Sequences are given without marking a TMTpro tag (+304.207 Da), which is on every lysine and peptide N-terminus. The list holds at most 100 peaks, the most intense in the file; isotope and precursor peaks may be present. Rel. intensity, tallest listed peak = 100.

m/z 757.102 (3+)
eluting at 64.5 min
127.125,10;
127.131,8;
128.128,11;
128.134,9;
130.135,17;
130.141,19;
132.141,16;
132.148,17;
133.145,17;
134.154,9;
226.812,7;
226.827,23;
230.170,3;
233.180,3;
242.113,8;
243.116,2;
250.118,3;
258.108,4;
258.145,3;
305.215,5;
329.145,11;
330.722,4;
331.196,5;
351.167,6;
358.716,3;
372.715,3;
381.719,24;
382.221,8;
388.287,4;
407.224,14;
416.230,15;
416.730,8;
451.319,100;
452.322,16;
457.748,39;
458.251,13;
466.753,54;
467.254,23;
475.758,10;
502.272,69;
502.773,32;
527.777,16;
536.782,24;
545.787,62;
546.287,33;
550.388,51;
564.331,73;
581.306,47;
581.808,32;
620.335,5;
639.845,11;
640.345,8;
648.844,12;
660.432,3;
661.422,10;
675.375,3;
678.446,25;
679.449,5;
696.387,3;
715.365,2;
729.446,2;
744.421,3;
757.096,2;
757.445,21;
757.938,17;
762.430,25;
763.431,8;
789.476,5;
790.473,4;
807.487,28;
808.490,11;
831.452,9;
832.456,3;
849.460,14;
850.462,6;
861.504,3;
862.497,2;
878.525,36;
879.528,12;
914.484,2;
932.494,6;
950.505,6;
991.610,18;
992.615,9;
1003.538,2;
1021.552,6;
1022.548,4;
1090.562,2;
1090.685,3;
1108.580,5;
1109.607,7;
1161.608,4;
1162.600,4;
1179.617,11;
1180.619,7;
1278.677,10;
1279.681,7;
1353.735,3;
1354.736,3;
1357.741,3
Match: STAPTSTASAVIAEQVK
Confidence in the match: 99%
Formula: C86[13C]14H171N21[15N]4O33; Intensity explained: 50%; Backbone bonds with an ion: 13 of 16; Species: Bdellovibrio bacteriovorus; Measured neutral mass: 2268.284 Da; Order taken from the database: S1-A3, P4-T5
Peak annotations: y(1)+ 451.319; y(2)+ 550.388; y(3)+ 678.446; y(4)+ 807.487; y(5)+ 878.525; y(6)+ 991.610; y(7)+ 1090.685; b(3)+ 564.331; b(5)+ 762.430; b(6)+ 849.460; b(7)+ 950.505; b(8)+ 1021.552; b(9)+ 1108.580; b(10)+ 1179.617; b(11)+ 1278.677; y(3)-H2O+ 660.432; y(3)-NH3+ 661.422; y(4)-H2O+ 789.476; y(5)-NH3+ 861.504; b(5)-H2O+ 744.421; b(6)-H2O+ 831.452; b(7)-H2O+ 932.494; b(8)-H2O+ 1003.538; b(9)-H2O+ 1090.562; b(10)-H2O+ 1161.608; parent+++ 757.096; EQ internal 258.108; SAV internal 258.145; AEQ internal 329.145; tag ion 305.215; tag reporter 127.125; tag reporter 127.131; tag reporter 128.128; tag reporter 128.134; tag reporter 130.135; tag reporter 130.141; tag reporter 132.141; tag reporter 132.148; tag reporter 133.145; tag reporter 134.154; y(1)+ isotope 452.322; y(3)+ isotope 679.449; b(5)+ isotope 763.431; y(4)-H2O+ isotope 790.473; y(4)+ isotope 808.490; b(6)-H2O+ isotope 832.456; b(6)+ isotope 850.462; y(5)+ isotope 879.528; y(6)+ isotope 992.615; b(8)+ isotope 1022.548; b(10)+ isotope 1180.619; b(11)+ isotope 1279.681

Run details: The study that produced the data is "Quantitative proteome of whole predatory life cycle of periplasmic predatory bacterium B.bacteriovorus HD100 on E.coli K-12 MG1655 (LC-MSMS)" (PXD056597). The sample is from Bdellovibrio bacteriovorus HD100. Recorded for this sample: strain: HD100 and K-12 MG1655; material: cell pellet; genotype: wild type; medium: Ca/HEPES buffer. The proteins underwent trypsin digestion. Spectrometer: Orbitrap Fusion Lumos.